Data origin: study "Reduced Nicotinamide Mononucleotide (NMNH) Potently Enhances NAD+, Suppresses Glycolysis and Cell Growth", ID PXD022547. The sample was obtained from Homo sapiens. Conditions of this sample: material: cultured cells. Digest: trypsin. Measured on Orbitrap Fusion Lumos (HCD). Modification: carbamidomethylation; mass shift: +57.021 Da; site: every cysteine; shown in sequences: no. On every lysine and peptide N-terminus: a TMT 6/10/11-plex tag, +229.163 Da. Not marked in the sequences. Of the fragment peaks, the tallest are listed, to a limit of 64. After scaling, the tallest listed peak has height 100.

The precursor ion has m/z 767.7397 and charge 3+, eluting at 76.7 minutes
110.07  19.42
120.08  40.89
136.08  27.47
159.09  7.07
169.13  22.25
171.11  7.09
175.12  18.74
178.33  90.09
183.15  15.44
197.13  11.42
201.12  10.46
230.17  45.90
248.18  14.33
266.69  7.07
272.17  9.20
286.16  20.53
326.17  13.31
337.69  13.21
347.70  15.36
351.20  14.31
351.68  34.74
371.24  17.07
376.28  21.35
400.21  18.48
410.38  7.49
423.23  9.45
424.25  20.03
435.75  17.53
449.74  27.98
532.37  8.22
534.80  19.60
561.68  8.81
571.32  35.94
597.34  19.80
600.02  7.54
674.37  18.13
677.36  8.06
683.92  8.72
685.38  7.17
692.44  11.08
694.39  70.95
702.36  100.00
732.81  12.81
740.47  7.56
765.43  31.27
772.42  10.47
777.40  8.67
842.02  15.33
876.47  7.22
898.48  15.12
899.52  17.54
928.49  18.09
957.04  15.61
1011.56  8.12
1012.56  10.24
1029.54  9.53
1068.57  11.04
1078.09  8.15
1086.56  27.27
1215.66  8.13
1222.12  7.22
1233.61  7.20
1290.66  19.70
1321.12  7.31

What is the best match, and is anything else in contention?
GHFMPVLGFGTYAPPEVPR 99%

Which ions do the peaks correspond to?
110.07	H immonium
120.08	F immonium
136.08	Y immonium
169.13	PV-28 internal
171.11	LG internal
175.12	y1
197.13	PV internal
230.17	tag ion
272.17	y2
286.16	b3^2+
326.17	PEV internal
347.70	y6^2+
351.68	b4^2+
371.24	y3
400.21	b5^2+
423.23	PPEV internal
424.25	b2
449.74	b6^2+
534.80	b8^2+
571.32	b3
597.34	y5
674.37	a4
677.36	y6-17
694.39	y6
702.36	b4
765.43	y7
898.48	b6
928.49	y8
1011.56	b7
1012.56	b7 isotope
1029.54	y9
1068.57	b8
1086.56	y10
1215.66	b9
1290.66	y12

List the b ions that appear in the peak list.
b2, b3, b4, b5, b6, b7, b8 and b9.

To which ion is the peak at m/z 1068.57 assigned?
For m/z 1068.57, the assignment is b8: the first 8 residues (GHFMPVLG), charge 1+.